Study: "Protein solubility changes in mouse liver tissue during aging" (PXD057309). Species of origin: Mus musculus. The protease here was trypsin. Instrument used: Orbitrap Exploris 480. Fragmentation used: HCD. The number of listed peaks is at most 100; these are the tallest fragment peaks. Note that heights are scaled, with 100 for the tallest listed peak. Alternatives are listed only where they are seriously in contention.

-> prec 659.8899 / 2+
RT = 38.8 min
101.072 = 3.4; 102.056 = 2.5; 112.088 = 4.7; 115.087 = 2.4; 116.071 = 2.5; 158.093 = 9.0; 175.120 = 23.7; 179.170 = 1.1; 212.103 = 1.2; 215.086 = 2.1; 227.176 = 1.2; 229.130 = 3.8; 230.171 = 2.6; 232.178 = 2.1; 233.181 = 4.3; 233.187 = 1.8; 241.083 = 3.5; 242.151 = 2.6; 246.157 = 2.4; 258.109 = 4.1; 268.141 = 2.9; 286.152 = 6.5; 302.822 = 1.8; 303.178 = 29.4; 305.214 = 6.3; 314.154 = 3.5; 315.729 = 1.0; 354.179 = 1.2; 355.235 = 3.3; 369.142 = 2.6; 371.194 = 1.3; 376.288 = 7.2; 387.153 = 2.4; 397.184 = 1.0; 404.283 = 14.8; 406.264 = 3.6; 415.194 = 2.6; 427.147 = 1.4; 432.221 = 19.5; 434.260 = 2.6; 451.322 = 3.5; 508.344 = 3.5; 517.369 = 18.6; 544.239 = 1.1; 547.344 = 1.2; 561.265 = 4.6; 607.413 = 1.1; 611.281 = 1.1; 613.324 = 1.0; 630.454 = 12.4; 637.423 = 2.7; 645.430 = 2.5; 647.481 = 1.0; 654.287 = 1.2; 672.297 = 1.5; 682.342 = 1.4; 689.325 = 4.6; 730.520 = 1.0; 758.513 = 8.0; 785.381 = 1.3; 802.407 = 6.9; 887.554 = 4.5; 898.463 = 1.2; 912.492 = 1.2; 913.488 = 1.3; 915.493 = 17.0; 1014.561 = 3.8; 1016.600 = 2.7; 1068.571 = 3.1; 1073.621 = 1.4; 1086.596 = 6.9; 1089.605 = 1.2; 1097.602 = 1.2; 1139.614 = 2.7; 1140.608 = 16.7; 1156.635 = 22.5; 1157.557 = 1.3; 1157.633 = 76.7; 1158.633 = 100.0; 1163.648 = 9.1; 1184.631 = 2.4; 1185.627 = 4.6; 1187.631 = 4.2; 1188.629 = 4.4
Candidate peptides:
1. (+304.21)-VLLQEEGAR: near certain
Molecular formula: C51[13C]7H100N14[15N]2O18; Monoisotopic mass: 1317.7577 Da; Protein match: Desmoplakin (Dsp, E9Q557); Residues: 1188-1196; Organism: Mus musculus; Order not shown by the fragments: none
Fragment ions:
303.178 y3
175.120 y1
432.221 y4
517.369 b2
915.493 y8
404.283 b1
630.454 b3
158.093 y1-NH3
758.513 b4
376.288 a1
802.407 y7
286.152 y3-NH3
305.214 intact tag
112.088 immonium R-NH3
689.325 y6
561.265 y5
887.554 b5
258.109 internal EGA
229.130 y2-NH3
101.072 immonium Q
355.235 internal LLQ
1016.600 b6
415.194 y4-NH3
369.142 internal QEE-H2O
102.056 immonium E
387.153 internal QEE
246.157 y2
672.297 y6-NH3
1073.621 b7
371.194 internal LQE
785.381 y7-NH3
898.463 y8-NH3
544.239 y5-NH3
730.520 a4